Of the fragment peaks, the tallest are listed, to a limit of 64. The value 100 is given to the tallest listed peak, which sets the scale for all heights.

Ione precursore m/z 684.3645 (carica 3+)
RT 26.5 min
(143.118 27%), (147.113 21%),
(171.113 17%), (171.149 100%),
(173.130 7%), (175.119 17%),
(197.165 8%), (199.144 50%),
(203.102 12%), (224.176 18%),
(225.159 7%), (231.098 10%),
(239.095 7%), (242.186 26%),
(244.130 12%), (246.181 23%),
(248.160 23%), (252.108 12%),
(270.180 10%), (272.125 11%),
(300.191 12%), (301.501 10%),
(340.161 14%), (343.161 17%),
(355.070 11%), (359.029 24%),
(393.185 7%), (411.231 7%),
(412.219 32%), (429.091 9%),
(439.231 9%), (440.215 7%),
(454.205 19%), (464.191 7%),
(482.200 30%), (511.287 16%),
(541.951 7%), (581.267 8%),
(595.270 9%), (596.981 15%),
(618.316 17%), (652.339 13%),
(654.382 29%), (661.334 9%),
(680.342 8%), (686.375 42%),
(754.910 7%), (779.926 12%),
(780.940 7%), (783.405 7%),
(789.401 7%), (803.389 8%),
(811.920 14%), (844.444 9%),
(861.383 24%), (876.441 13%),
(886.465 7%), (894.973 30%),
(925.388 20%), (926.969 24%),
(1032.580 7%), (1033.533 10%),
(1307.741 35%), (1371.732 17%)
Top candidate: VVTEGGHPASGRPQLM(ox)GITK [good, 90%]
Mods: oxidation on M16; Formula: C87H147N27O28S; Explained intensity: 46%; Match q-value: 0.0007; Protein: DNA-directed RNA polymerase subunit beta' (rpoC, A0ABY6I9X6); Location: 1176-1195; Protein's organism: Streptomyces peucetius
Assigned peaks: 147.113 [y1 +K], 248.160 [y2 +T], 1371.732 [y13], 686.375 [y13^2], 754.910 [y14^2 +H], 783.405 [y15^2 +G], 811.920 [y16^2 +G], 876.441 [y17^2 +E], 926.969 [y18^2 +T], 618.316 [y18^3], 199.144 [b2 +VV], 300.191 [b3 +T], 680.342 [b7], 886.465 [y8-NH3], 1307.741 [y13-CH4SO], 779.926 [y16-CH4SO^2], 844.444 [y17-CH4SO^2], 894.973 [y18-CH4SO^2], 411.231 [b4-H2O], 171.149 [a2], 652.339 [a7], 252.108 [internal-GGH], 393.185 [internal-HPAS]

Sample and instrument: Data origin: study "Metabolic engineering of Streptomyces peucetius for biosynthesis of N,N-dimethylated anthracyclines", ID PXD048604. Sampled organism(s): Streptomyces peucetius subsp. caesius. The proteins had been digested by trypsin. For these measurements the instrument was Q Exactive HF and fragmentation was done by HCD.